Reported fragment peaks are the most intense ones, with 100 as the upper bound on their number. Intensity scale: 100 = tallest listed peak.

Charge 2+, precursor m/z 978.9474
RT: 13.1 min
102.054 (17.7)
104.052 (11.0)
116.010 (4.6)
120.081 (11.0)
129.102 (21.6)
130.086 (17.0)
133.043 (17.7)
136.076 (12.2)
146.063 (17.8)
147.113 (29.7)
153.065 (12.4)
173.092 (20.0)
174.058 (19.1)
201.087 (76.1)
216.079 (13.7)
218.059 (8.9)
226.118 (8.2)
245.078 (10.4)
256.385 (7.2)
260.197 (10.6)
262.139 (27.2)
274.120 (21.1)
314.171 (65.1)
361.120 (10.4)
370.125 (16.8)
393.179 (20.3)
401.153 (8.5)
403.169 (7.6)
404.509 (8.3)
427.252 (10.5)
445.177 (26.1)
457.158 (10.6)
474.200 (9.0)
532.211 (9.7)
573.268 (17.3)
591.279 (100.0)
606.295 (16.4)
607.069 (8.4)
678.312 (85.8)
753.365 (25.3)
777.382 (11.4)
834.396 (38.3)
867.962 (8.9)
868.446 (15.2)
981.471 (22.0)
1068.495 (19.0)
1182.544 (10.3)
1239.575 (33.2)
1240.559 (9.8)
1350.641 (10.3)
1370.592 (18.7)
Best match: AEILC(cam)MGNSFGVSPTMDK - 0.99
Monoisotopic mass: 1955.8791 Da; Matched intensity: 71%; Bond coverage: 15 of 17; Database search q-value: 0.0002; Order not shown by the fragments: A1-E2, P14-T15
Assigned peaks: 147.113 (y1), 262.139 (y2), 393.179 (y3), 591.279 (y5), 678.312 (y6), 777.382 (y7), 834.396 (y8), 981.471 (y9), 1068.495 (y10), 1182.544 (y11), 1239.575 (y12), 1370.592 (y13), 201.087 (b2), 314.171 (b3), 427.252 (b4), 129.102 (y1-H2O), 130.086 (y1-NH3), 573.268 (y5-H2O), 173.092 (a2), 274.120 (internal-LC(cam)), 445.177 (internal-PTMD), 102.054 (imm. E), 104.052 (imm. M), 120.081 (imm. F), 133.043 (imm. C(cam))

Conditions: Cleaved with trypsin. Instrument: Orbitrap Fusion Lumos.